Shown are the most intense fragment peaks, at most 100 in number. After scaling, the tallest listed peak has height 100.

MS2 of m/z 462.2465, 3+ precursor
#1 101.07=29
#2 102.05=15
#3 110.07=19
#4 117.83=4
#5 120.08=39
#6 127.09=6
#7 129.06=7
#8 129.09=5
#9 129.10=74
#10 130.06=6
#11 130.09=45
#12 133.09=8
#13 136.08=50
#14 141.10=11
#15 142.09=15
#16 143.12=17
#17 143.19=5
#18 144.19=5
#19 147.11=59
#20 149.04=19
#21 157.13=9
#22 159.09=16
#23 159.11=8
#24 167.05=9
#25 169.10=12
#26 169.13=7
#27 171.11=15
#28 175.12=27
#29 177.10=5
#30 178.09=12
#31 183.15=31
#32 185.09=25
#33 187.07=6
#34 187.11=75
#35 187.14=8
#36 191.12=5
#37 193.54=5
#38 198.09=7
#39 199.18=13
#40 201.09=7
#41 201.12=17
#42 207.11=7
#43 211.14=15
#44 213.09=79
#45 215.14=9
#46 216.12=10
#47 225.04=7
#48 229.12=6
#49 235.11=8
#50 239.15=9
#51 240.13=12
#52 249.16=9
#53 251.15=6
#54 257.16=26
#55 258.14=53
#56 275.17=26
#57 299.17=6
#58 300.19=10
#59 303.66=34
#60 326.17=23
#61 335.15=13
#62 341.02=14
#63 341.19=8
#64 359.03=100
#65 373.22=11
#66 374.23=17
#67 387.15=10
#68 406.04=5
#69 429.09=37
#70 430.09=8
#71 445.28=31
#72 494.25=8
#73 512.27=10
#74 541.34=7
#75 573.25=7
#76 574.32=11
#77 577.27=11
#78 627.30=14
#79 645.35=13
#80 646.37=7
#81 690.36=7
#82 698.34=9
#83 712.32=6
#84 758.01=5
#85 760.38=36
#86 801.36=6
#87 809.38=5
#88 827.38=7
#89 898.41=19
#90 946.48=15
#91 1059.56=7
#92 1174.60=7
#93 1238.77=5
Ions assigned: 147.11 = y1 +K, 275.17 = y2 +Q, 374.23 = y3 +V, 445.28 = y4 +A, 574.32 = y5 +E, 645.35 = y6 +A, 760.38 = y7 +D, 946.48 = y8 +K[Carboxymethyl], 1059.56 = y9 +L, 1174.60 = y10 +D, 211.14 = b2 +LP, 326.17 = b3 +D, 129.10 = y1-H2O, 130.09 = y1-NH3, 257.16 = y2-H2O, 258.14 = y2-NH3, 183.15 = a2, 299.17 = internal-AVQ, 387.15 = internal-DAEA, 512.27 = internal-PDLK[Carboxymethyl], 627.30 = internal-PDLK[Carboxymethyl]D, 101.07 = immonium Q, 102.05 = immonium E
Sequences that fit: {"LPDLK[Carboxymethyl]DAEAVQK": "75%"}

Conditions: Organisms in this study: Caenorhabditis elegans and Homo sapiens. The peptides come from proteins digested with trypsin. The fragmentation method was HCD, and the measurements were made on Q Exactive HF.